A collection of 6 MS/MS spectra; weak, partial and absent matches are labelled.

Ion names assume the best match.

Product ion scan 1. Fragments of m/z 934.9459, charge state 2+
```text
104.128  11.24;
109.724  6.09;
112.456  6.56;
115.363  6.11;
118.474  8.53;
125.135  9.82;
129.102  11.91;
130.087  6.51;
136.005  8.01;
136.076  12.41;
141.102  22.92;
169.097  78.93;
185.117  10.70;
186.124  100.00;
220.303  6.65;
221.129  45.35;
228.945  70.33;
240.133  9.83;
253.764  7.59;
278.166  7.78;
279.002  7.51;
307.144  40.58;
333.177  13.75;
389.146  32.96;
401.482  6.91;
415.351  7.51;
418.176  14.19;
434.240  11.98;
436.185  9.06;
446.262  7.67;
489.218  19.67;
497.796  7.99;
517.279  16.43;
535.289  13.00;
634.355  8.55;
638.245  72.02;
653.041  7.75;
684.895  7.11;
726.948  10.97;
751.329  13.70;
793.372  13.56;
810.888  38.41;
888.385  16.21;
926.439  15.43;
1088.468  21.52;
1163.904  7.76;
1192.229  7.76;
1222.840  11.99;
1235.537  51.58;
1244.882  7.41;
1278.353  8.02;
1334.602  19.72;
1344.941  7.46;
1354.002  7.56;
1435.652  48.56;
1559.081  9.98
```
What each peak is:
307.144	y2
436.185	y3
638.245	y5
751.329	y6
888.385	y7
1088.468	y9
1235.537	y10
1334.602	y11
1435.652	y12
810.888	y13^2
434.240	b3
535.289	b4
634.355	b5
129.102	y1-18
130.087	y1-17
418.176	y3-18
517.279	b4-18
221.129	a2
926.439	p-17^2
Peptide call: TFK[Carbamidomethyl]TVFAEHISDEC[Carbamidomethyl]K
Match probability: 75%
Not ruled out: none in contention

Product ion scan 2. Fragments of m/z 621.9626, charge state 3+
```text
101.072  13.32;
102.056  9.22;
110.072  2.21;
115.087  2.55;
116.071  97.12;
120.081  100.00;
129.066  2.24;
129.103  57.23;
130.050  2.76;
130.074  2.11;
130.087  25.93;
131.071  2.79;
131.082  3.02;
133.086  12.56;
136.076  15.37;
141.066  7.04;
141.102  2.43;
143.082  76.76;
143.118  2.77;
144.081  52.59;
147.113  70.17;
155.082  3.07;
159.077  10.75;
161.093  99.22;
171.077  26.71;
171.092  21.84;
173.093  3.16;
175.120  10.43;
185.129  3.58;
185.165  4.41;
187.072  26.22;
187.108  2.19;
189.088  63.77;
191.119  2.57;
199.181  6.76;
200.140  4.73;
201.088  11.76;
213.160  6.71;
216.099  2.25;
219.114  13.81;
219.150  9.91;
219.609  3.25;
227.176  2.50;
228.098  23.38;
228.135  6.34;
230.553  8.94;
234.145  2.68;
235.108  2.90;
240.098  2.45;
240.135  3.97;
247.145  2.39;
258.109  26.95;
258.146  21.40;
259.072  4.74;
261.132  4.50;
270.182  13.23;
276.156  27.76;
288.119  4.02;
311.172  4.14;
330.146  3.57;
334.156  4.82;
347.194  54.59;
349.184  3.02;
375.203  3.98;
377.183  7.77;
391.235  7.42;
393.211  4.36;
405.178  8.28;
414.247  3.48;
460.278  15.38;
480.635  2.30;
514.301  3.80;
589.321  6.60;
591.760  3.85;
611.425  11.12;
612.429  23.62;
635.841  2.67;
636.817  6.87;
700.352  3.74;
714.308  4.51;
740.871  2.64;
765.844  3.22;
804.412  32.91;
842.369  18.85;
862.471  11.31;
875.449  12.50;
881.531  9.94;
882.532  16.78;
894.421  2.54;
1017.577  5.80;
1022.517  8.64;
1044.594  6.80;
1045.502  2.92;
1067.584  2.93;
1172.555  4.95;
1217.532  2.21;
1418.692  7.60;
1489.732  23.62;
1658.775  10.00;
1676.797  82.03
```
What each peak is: none made
Peptide call: not identified

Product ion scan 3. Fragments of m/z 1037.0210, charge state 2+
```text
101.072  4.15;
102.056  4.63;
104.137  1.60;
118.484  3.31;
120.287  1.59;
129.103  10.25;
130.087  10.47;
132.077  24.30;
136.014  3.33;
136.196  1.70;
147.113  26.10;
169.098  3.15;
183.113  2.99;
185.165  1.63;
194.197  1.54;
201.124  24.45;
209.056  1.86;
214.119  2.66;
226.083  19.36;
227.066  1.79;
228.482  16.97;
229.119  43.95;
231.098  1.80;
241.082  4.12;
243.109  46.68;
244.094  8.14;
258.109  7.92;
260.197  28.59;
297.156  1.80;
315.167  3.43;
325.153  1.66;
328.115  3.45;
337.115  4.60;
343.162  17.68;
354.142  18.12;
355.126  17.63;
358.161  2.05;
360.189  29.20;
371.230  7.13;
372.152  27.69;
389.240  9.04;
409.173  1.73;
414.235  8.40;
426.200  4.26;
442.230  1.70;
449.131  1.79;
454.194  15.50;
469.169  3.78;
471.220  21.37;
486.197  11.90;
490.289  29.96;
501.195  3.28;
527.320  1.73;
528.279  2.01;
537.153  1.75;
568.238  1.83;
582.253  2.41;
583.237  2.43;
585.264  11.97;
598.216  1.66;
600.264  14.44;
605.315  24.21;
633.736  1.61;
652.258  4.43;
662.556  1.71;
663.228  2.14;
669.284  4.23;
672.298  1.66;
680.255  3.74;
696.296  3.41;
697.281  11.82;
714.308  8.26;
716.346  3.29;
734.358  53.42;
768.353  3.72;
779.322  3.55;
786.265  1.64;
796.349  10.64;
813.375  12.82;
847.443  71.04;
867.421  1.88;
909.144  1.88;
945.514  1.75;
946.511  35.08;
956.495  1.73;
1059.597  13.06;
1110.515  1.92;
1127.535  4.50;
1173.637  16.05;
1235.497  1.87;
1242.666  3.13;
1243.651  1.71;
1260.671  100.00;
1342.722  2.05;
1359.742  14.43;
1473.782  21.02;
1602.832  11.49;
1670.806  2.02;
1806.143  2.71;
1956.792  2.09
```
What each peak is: none made
Peptide call: no confident match

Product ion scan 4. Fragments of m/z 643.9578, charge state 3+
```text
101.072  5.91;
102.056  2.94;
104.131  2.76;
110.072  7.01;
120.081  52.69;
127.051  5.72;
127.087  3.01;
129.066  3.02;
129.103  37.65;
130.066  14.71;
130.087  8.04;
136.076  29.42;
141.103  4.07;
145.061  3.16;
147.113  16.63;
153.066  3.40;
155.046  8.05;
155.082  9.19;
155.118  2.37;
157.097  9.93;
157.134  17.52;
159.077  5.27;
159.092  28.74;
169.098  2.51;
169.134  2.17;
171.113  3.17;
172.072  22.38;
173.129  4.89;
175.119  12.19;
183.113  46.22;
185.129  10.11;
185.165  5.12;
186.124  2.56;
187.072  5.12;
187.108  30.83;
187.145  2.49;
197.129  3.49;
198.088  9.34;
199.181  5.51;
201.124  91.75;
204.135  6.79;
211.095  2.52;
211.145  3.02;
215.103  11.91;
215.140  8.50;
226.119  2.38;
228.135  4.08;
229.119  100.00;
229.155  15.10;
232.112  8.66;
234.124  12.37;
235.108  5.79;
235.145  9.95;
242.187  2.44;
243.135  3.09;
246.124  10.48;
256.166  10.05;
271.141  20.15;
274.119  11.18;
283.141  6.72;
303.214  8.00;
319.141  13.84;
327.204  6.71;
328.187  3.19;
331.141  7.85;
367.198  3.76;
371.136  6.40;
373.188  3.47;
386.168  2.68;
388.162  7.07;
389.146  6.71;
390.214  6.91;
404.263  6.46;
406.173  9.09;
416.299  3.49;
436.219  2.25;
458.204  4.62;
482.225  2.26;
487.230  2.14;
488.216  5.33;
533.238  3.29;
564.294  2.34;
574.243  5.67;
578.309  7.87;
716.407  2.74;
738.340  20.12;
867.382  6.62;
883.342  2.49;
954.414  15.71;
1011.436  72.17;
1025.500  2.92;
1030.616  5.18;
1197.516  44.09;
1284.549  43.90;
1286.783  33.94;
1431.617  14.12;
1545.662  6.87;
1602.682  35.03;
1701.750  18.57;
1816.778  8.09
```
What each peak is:
147.113	y1
303.214	y2
404.263	y3
578.309	y4
738.340	y5
867.382	y6
954.414	y7
1011.436	y8
1197.516	y9
1284.549	y10
1431.617	y11
1545.662	y12
1602.682	y13
1701.750	y14
1816.778	y15
229.119	b2
328.187	b3
129.103	y1-18
130.087	y1-17
367.198	b4-18
482.225	b5-17
201.124	a2
127.051	internal GS-18
145.061	internal GS
157.097	internal VG
172.072	internal GN
187.108	internal DV-28
215.103	internal DV
235.108	internal FS
246.124	internal SW-28
271.141	internal VGN
274.119	internal SW
319.141	internal GNF
331.141	internal SWG
386.168	internal DVGN
406.173	internal GNFS
102.056	Imm-E
120.081	Imm-F
159.092	Imm-W
Peptide call: LDVGNFSWGSEC[Carbamidomethyl]C[Propionamide]TRK
Match probability: 90%
Not ruled out: none in contention

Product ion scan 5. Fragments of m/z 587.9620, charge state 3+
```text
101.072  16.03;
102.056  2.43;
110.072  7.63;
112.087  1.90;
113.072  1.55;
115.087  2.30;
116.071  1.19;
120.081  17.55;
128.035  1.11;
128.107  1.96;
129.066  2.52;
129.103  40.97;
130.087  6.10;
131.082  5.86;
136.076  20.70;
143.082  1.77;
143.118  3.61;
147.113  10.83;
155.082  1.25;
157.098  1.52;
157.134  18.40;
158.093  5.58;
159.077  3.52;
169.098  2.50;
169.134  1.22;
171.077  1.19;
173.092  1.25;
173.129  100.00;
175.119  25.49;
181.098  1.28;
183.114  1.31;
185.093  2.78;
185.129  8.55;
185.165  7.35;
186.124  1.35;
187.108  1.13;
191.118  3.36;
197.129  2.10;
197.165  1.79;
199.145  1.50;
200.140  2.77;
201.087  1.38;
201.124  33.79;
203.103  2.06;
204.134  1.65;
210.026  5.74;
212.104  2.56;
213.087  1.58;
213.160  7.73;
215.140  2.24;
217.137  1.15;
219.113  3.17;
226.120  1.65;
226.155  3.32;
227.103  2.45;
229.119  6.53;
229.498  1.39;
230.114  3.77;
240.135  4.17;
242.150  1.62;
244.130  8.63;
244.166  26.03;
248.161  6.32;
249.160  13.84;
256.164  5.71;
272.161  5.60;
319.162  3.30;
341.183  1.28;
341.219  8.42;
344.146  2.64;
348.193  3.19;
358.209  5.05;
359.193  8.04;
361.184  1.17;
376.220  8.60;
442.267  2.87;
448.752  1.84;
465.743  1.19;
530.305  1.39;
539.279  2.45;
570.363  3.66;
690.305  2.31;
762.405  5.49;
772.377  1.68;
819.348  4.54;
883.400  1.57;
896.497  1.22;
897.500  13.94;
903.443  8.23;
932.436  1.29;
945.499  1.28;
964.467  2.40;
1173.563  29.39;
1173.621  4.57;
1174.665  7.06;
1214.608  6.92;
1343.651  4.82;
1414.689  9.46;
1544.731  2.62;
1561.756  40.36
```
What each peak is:
175.119	y1
762.405	y5
964.467	y7
539.279	y8^2
1214.608	y9
1343.651	y10
1414.689	y11
1561.756	y12
201.124	b2
348.193	b3
158.093	y1-17
1544.731	y12-17
772.377	y12-18^2
183.114	b2-18
173.129	a2
102.056	Imm-E
110.072	Imm-H
112.087	Imm-R-17
120.081	Imm-F
Peptide call: TVFAEHISDEC[Carbamidomethyl]KR[Methyl]R
Match probability: 50%
Not ruled out: TVFAEHISDE[Methyl]C[Carbamidomethyl]KRR (25%); TVFAEHISDEC[Carbamidomethyl]K[Methyl]RR (15%)

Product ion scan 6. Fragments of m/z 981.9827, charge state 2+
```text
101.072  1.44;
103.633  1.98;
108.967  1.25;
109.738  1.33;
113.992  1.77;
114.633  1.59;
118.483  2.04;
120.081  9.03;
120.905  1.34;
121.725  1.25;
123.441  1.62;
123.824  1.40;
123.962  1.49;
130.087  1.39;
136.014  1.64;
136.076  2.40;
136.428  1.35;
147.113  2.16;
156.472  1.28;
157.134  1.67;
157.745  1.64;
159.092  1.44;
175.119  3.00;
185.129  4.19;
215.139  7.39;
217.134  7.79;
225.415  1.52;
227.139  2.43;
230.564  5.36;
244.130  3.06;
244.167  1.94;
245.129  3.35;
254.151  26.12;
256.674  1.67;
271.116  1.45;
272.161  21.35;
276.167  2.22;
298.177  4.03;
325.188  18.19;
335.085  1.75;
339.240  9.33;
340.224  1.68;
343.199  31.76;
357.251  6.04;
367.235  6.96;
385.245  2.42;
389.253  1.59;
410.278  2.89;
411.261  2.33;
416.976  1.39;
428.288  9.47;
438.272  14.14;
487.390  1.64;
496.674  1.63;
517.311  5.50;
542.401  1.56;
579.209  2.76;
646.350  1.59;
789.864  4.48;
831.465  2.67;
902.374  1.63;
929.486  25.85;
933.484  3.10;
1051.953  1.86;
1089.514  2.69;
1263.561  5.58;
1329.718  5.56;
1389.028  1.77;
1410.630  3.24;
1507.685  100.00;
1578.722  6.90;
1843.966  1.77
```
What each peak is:
175.119	y1
276.167	y2
389.253	y3
517.311	y4
646.350	y5
929.486	y7
1089.514	y8
1263.561	y9
1410.630	y10
1507.685	y11
1578.722	y12
789.864	y12^2
272.161	b3
385.245	b4
254.151	b3-18
367.235	b4-18
438.272	b5-18
244.167	a3
357.251	a4
157.134	internal LA-28
185.129	internal LA
215.139	internal TL
217.134	internal PF-28
245.129	internal PF
325.188	internal QLT-18
335.085	internal C[Propionamide]C[Carbamidomethyl]
343.199	internal QLT
579.209	internal PFC[Propionamide]C[Carbamidomethyl]
101.072	Imm-Q
120.081	Imm-F
159.092	Imm-W
Peptide call: LGTLAPFC[Propionamide]C[Carbamidomethyl]PWEQLTR
Match probability: 90%
Not ruled out: none in contention

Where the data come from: Sample: Mus musculus. The proteins were cleaved with trypsin. Spectrometer: Q Exactive HF. Note that fragments of known charge are reported as if singly charged.